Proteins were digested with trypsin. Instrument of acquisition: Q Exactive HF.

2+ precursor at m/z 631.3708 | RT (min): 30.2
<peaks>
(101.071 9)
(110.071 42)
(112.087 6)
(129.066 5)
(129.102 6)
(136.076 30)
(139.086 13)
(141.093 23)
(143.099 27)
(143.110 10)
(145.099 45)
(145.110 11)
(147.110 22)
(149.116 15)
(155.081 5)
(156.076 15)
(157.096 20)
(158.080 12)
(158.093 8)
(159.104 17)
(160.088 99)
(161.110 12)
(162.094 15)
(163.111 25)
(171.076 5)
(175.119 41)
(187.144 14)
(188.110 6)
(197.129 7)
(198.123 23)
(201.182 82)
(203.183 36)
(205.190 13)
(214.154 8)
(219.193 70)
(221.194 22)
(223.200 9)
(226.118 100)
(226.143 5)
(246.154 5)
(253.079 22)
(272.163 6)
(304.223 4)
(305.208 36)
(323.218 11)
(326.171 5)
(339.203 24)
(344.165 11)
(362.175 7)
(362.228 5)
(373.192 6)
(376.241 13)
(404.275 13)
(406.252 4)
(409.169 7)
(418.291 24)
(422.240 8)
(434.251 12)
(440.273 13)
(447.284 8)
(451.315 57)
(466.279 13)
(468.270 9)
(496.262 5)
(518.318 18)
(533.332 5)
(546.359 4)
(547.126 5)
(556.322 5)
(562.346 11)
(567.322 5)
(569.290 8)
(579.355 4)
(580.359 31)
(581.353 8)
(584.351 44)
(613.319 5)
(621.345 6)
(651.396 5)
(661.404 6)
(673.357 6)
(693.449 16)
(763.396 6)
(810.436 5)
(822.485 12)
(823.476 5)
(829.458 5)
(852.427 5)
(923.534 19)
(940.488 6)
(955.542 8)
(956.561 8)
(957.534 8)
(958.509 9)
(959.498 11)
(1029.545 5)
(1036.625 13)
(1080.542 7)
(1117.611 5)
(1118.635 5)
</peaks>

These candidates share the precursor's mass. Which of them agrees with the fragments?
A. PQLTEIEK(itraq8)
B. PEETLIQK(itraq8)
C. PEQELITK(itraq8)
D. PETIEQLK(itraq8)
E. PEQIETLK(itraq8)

PQLTEIEK(itraq8), candidate A.

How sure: confident, 99%
Peak identities:
- 101.07: imm. Q
- 198.12: a2
- 226.12: b2
- 339.20: b3
- 422.24: b4-H2O
- 451.32: y1
- 562.35: y2-H2O
- 569.29: b5
- 580.36: y2
- 693.45: y3
- 822.49: y4
- 923.53: y5
- 1036.63: y6